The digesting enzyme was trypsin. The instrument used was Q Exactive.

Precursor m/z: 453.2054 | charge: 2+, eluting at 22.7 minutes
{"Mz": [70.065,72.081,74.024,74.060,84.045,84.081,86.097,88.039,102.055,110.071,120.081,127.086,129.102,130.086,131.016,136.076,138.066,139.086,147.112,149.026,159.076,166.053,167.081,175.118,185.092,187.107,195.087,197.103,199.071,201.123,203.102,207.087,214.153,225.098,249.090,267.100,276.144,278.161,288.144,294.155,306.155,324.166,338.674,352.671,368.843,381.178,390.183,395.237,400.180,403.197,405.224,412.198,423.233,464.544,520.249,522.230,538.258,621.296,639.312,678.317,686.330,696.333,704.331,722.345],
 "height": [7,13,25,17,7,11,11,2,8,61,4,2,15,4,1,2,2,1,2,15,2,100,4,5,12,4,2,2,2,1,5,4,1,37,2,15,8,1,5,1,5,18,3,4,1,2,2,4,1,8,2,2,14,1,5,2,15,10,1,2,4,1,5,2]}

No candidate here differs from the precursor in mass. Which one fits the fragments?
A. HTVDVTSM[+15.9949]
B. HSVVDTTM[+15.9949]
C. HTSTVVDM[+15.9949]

Candidate B, HSVVDTTM[+15.9949].

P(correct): 99%
Labelled peaks:
- y1, 166.05
- imm(H), 110.07
- b2, 225.10
- b3, 324.17
- imm(T), 74.06
- y2, 267.10
- b5, 538.26
- b4, 423.23
- imm(V), 72.08
- b6-H2O, 621.30
- y1-CH4SO, 102.06
- y2-CH4SO, 203.10
- b5-H2O, 520.25
- b3-H2O, 306.16
- int SV, 187.11
- b2-H2O, 207.09
- a4, 395.24
- y2-H2O, 249.09
- a2, 197.10
- b4-H2O, 405.22
- b7-H2O, 722.35
- imm(D), 88.04
- b6, 639.31